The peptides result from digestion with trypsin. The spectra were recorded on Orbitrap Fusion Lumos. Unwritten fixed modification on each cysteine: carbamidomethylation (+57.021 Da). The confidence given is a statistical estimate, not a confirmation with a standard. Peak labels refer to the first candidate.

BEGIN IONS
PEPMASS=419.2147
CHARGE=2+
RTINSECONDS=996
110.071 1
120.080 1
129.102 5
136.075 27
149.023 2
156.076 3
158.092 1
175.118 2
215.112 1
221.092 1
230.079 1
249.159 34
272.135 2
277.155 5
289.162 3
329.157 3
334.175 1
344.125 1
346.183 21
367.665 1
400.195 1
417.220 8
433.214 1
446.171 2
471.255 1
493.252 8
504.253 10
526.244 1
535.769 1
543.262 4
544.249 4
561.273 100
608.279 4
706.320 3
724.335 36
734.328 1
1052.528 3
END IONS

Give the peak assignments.
y1 175.12, y3 289.16, y4 346.18, y5 417.22, y6 504.25, y7 561.27, y8 724.34, b2 277.16, b3 334.18, y1-17 158.09, y2-17 215.11, y3-17 272.14, y4-17 329.16, y5-17 400.20, y7-18 543.26, y7-17 544.25, y8-18 706.32, a2 249.16, internal YG 221.09, Imm-Y 136.08

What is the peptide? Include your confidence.
LYGSAGGGR
Chance of being right: 99%

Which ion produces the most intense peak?
The signal at m/z 561.273 corresponds to y7, namely the last 7 residues (GSAGGGR), charge 1+.

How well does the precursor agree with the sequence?
Expected m/z 419.2143; deviation +0.9 ppm.

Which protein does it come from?
RNA-binding protein lark (lark, Q94901), residues 186 to 194.

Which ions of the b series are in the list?
b2 and b3.